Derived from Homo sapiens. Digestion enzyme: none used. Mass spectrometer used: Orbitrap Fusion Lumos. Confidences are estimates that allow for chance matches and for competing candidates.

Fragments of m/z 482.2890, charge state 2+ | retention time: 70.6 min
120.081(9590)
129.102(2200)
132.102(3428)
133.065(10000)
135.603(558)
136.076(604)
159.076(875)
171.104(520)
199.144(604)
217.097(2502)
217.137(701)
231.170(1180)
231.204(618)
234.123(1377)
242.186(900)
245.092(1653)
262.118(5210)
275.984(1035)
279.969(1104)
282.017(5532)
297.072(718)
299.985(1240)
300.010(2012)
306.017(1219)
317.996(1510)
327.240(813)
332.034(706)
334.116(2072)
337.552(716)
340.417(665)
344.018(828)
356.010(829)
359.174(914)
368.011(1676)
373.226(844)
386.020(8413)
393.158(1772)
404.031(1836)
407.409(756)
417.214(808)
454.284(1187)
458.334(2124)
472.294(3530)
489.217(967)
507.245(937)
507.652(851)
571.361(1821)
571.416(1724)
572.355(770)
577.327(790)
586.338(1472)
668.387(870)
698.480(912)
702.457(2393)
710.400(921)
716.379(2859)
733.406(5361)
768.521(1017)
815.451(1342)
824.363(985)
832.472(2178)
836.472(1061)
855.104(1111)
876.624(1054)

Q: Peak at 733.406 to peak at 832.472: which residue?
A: The peaks are 99.066 apart, matching valine (V) with residue mass 99.068.

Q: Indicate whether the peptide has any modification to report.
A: No modification to report.

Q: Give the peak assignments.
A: 132.10 y1; 231.17 y2; 458.33 y4; 571.42 y5; 702.46 y6; 262.12 b2; 393.16 b3; 733.41 b6; 832.47 b7; 245.09 b2-NH3; 489.22 b4-NH3; 716.38 b6-NH3; 815.45 b7-NH3; 234.12 a2; 327.24 int(KVV); 359.17 int(NML); 373.23 int(MLK); 472.29 int(MLKV); 120.08 imm. F

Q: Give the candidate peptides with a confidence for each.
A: FNMLKVVL
Estimated probability: 99%

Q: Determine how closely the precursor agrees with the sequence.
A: The expected m/z is 482.2884, making the error +1.2 ppm.